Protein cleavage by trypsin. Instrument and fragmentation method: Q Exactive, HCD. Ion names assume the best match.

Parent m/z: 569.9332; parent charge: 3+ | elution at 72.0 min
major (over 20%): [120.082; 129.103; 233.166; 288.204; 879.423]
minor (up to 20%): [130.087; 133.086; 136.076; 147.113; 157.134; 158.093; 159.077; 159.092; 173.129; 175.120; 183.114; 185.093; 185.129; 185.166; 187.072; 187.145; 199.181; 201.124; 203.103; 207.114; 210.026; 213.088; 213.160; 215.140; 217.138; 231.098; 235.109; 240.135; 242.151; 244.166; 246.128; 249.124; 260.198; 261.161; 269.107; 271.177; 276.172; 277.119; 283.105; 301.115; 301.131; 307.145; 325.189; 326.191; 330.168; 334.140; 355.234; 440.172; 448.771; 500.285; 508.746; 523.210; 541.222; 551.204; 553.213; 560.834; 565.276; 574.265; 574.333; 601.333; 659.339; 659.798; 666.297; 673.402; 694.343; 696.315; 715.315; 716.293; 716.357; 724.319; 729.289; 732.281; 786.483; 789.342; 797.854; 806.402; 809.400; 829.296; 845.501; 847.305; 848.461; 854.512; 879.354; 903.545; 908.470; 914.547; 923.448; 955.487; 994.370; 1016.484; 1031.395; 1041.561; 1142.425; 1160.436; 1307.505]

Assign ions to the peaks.
120.082 F immonium
136.076 Y immonium
158.093 y(1)-17
159.077 int(EG-28)
175.120 y(1)
185.093 int(PD-28)
187.072 int(EG)
213.088 int(PD)
233.166 a(2)
249.124 int(FE-28)
261.161 b(2)
269.107 int(MH)
271.177 y(2)-17
277.119 int(FE)
283.105 int(EGN-18)
288.204 y(2)
301.115 int(EGN)
301.131 int(HY)
334.140 int(FEG)
440.172 int(GNMH)
500.285 y(4)
508.746 y(8)(2+)
574.265 y(9)(2+)
601.333 y(5)
659.798 y(11)(2+)
715.315 y(12)-18(2+)
716.357 y(6)
724.319 y(12)(2+)
789.342 y(13)-17(2+)
797.854 y(13)(2+)
879.423 y(7)
1016.484 y(8)

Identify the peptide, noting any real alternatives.
LFEGNMHYDTPDIR
Match confidence: very strong